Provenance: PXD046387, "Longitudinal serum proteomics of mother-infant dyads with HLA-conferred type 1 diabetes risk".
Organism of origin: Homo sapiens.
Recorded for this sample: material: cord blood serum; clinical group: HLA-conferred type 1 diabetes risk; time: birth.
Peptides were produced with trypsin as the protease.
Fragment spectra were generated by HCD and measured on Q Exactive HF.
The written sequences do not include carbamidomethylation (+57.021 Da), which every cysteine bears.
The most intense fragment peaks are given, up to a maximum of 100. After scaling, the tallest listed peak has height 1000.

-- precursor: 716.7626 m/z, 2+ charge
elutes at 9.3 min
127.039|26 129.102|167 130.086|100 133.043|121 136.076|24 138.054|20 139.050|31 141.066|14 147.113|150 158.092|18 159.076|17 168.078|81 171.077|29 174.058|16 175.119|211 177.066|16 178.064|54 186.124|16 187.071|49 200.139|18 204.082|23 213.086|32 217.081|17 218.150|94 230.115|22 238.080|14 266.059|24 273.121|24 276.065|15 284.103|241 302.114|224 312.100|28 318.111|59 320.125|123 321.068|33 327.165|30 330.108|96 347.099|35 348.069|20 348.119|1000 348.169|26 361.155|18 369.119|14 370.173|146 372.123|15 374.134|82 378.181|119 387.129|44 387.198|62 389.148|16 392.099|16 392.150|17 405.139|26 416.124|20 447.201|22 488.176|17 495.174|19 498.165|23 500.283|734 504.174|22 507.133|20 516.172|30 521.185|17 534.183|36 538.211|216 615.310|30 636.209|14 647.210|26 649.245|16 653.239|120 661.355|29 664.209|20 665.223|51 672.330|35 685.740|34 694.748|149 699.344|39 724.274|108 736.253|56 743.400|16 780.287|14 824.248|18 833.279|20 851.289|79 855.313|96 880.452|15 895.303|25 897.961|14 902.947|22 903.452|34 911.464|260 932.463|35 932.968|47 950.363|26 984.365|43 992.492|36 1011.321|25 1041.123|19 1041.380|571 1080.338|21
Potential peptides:
1. [Glu->pyro-Glu]-ETYGEM[Oxidation]ADCCAK - low, 40%
2. another sequence or form - low, 60%
Matched peaks: 147.11 y(1); 218.15 y(2); 378.18 y(3); 538.21 y(4); 653.24 y(5); 724.27 y(6); 213.09 b(2); 780.29 b(7); 129.10 y(1)-H2O; 130.09 y(1)-NH3; 200.14 y(2)-H2O; 361.16 y(3)-NH3; 521.19 y(4)-NH3; 636.21 y(5)-NH3; 133.04 Imm-C(cam); 136.08 Imm-Y